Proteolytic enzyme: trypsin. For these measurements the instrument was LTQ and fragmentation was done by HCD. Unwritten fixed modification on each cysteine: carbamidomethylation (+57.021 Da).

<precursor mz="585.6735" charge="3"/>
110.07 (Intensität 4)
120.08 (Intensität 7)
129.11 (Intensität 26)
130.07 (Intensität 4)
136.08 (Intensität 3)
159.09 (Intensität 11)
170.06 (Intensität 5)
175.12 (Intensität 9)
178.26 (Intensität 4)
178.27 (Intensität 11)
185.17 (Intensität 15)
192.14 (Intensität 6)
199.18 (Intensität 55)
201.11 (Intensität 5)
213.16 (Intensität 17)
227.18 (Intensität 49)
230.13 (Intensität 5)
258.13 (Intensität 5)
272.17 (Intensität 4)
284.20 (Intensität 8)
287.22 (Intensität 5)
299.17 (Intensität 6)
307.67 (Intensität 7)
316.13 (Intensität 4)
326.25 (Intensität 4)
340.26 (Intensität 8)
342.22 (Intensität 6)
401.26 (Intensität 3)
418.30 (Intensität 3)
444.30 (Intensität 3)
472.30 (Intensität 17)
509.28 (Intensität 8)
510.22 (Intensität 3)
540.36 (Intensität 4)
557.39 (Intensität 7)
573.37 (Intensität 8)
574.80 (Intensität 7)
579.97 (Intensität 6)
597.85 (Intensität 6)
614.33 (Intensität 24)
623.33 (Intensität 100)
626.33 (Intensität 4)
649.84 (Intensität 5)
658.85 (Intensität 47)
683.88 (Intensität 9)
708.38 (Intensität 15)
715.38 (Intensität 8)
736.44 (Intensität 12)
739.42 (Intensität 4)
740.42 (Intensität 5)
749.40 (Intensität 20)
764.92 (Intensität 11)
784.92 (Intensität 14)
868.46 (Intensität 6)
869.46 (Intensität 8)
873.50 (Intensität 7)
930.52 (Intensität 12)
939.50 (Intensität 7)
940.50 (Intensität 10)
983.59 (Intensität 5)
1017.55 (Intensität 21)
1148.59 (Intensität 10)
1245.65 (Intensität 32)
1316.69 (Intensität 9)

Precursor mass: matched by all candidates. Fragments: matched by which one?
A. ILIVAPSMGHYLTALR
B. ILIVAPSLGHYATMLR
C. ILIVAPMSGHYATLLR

The peptide is ILIVAPMSGHYATLLR (C). The number of matched b and y ions is 15 for A, 11 for B and 17 for C.

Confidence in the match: almost certain
Fragment matches: 175.12 -> y1, 573.37 -> y5, 736.44 -> y6, 873.50 -> y7, 930.52 -> y8, 1017.55 -> y9, 509.28 -> y9²⁺, 1148.59 -> y10, 574.80 -> y10²⁺, 1245.65 -> y11, 623.33 -> y11²⁺, 1316.69 -> y12, 658.85 -> y12²⁺, 708.38 -> y13²⁺, 764.92 -> y14²⁺, 227.18 -> b2, 340.26 -> b3, 614.33 -> y11-H2O²⁺, 649.84 -> y12-H2O²⁺, 199.18 -> a2, 185.17 -> internal-IV-CO, 213.16 -> internal-IV, 284.20 -> internal-IVA, 316.13 -> internal-PMS, 326.25 -> internal-LIV, 510.22 -> internal-PMSGH, 110.07 -> imm. H, 136.08 -> imm. Y